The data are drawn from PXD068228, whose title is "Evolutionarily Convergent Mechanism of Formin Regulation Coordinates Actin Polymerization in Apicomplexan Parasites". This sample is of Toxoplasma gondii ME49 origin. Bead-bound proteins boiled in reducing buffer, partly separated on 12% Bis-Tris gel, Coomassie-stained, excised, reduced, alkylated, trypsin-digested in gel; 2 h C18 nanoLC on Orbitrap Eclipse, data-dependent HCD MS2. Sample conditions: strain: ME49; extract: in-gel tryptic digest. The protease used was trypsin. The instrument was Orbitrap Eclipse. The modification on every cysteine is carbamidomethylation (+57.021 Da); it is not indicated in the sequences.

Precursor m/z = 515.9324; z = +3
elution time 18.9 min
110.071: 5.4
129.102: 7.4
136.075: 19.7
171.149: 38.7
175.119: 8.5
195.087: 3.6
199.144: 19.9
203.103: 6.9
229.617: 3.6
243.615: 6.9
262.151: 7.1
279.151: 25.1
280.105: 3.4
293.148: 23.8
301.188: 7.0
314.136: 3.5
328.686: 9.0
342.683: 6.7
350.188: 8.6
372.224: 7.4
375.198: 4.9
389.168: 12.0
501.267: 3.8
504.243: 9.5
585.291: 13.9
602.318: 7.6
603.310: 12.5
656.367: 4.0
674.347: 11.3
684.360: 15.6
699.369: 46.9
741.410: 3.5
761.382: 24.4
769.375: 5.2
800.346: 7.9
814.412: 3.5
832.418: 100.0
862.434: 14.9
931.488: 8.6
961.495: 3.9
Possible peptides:
1. HGHGPVVYPTEAGPK | confident
Modified residues: none
Formula: C70H104N20O20
Monoisotopic mass: 1544.7736 Da
Intensity explained: 42%
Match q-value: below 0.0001
From protein: Bromodomain-containing protein (TGME49_264640, S8GH82)
Residues: 1152-1166
Species: Toxoplasma gondii
Precursor neutral mass: 1544.775 Da
Annotation:
110.071  imm(H)
129.102  y1-H2O
136.075  imm(Y)
195.087  b2
243.615  b5^2+
293.148  b6^2+
301.188  y3
314.136  b3-H2O
342.683  b7^2+
350.188  y7^2+
372.224  y4
389.168  b4
501.267  y5
585.291  b6
602.318  y6
656.367  a7
684.360  b7
699.369  y7
862.434  y8
961.495  y9
Probable second peptide in the scan: VVASAVEAER, charge 2, m/z 515.78; its peaks: y1 175.119, b2 199.144, y3 375.198, y4 504.243, y5 603.310, y6 674.347, y7 761.382, y8 832.418, y9 931.488